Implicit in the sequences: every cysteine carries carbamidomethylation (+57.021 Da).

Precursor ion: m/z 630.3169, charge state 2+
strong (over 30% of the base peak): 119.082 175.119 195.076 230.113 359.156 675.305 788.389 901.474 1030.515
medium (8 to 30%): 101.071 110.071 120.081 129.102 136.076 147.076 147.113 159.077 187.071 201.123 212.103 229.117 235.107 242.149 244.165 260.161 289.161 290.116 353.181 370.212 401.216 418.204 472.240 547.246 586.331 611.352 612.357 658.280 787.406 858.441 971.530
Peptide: TQELLQEENR
Estimated probability: 99%
Mods: none
Elemental formula: C51H86N16O21
Bonds covered: 8 of 9
From protein: Myosin-9 (MYH9, P35579)
Organism: Homo sapiens
Assignments: b2 at 230.11; y8 at 1030.52; y6 at 788.39; y1 at 175.12; b3 at 359.16; y5 at 675.31; y7 at 901.47; y4 at 547.25; y2 at 289.16; int(LQ) at 242.15; b2-H2O at 212.10; imm. Q at 101.07; y3 at 418.20; b4 at 472.24; y5-NH3 at 658.28

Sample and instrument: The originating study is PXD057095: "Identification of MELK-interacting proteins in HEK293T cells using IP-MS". The sample was taken from Homo sapiens. Recorded for this sample: strain: HEK293T; material: cell lysate; extract: anti-FLAG immunoprecipitate, 3×FLAG peptide eluate; time: 48 h after transfection. The digestion used trypsin. Fragmentation was carried out by HCD, with Q Exactive HF as the instrument.